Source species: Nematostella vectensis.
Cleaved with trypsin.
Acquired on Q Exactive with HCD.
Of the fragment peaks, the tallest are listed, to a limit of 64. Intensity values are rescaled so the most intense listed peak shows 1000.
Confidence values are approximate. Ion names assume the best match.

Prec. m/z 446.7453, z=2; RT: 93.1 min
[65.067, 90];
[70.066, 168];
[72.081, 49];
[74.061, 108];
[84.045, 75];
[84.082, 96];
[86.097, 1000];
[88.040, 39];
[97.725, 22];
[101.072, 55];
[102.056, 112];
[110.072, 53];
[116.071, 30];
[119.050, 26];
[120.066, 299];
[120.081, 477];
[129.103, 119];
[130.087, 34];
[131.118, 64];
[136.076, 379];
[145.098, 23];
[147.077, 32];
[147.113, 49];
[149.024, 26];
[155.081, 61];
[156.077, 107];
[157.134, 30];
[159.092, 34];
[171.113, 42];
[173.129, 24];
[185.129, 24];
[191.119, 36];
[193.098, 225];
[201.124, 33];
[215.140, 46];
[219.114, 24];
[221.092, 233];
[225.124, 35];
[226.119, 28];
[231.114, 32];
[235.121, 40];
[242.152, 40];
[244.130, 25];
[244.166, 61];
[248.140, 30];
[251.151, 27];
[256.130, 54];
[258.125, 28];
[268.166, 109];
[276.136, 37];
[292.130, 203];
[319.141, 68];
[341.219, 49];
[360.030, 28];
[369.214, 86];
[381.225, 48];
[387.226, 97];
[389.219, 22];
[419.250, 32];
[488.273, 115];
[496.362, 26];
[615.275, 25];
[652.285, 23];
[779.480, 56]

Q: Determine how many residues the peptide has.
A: A total of 9 residues.

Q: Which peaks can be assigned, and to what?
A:
120.066,y1 +T
387.226,y4 +PGL
488.273,y5 +T
221.092,b2 +GY
292.130,b3 +A
102.056,y1-H2O
215.140,y2-H2O
369.214,y4-H2O
193.098,a2
155.081,internal PG
157.134,internal AL-CO
171.113,internal GL
185.129,internal AL
256.130,internal TPG
268.166,internal PGL
70.066,Imm-P
74.061,Imm-T
86.097,Imm-L/I
136.076,Imm-Y

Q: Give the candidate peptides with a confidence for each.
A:
1. GYALTPGLT - 98%

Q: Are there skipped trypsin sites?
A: Zero missed sites.

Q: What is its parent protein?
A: Three-domain arginine kinase (I0FXI8), residues 857 to 865; number of other genes with the same peptide: 3.